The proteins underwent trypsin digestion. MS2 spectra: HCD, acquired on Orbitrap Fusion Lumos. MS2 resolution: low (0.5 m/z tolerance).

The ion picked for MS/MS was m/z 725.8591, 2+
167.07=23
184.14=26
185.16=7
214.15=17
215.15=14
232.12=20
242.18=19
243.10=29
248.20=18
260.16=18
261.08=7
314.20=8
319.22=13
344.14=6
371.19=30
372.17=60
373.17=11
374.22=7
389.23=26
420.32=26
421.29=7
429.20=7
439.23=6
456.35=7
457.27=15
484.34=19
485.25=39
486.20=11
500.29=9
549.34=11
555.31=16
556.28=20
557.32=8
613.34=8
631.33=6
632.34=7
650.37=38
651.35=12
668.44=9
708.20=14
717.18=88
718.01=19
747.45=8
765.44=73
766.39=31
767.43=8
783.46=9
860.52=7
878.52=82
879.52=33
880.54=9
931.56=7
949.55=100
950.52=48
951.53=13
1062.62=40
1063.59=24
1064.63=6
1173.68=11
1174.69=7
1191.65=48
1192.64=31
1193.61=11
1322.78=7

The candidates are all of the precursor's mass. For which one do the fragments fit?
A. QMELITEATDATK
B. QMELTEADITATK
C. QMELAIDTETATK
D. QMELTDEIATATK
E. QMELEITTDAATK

QMELAIDTETATK, choice C. Series b and y, matched ions: 8 for A, 9 for B, 14 for C, 10 for D and 9 for E.

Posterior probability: 99%
Marked peaks: 949.55 [y9]; 717.18 [precursor-H2O++]; 878.52 [y8]; 765.44 [y7]; 372.17 [b3-NH3]; 1191.65 [y11]; 950.52 [y9 M+1]; 1062.62 [y10]; 485.25 [b4-NH3]; 650.37 [y6]; 879.52 [y8 M+1]; 766.39 [y7 M+1]; 1192.64 [y11 M+1]; 371.19 [b3-H2O]; 243.10 [b2-NH3]; 420.32 [y4]; 389.23 [b3]; 1063.59 [y10 M+1]; 556.28 [b5-NH3]; 232.12 [a2]; 242.18 [b2-H2O]; 484.34 [b4-H2O]; 260.16 [b2]; 248.20 [y2]; 555.31 [b5-H2O]; 319.22 [y3]; 651.35 [y6 M+1]; 486.20 [b4-NH3 M+1]; 549.34 [y5]; 1173.68 [y11-H2O]; 373.17 [b3-NH3 M+1]; 668.44 [b6-H2O]; 783.46 [b7-H2O]; 747.45 [y7-H2O]; 557.32 [b5-NH3 M+1]; 931.56 [y9-H2O]; 632.34 [y6-H2O]; 1322.78 [y12]; 421.29 [y4 M+1]; 860.52 [y8-H2O]